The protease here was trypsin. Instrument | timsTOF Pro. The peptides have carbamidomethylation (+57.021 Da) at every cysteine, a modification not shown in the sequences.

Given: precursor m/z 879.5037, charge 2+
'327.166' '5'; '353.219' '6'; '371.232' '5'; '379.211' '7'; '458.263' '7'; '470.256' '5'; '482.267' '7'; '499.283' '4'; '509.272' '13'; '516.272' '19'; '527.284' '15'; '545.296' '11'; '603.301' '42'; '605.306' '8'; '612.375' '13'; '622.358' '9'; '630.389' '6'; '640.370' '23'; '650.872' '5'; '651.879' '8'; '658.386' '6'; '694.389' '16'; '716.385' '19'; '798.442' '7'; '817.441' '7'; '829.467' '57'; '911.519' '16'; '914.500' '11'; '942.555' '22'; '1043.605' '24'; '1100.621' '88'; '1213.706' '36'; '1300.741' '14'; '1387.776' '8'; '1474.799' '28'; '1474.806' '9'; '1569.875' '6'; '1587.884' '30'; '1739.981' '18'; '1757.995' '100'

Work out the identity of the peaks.
353.219 → b4-18
371.232 → b4
379.211 → y3
458.263 → b5
516.272 → y4
527.284 → b6-18
545.296 → b6
603.301 → y5
640.370 → b7-18
650.872 → y12(2+)
658.386 → b7
694.389 → y13(2+)
716.385 → y6
798.442 → b9-18
829.467 → y7
911.519 → b10-18
942.555 → y8
1043.605 → y9
1100.621 → y10
1213.706 → y11
1300.741 → y12
1387.776 → y13
1474.799 → y14
1569.875 → y15-18
1587.884 → y15
1757.995 → prec

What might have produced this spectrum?
GIISSSIGTILISHGFR (prob. 0.99)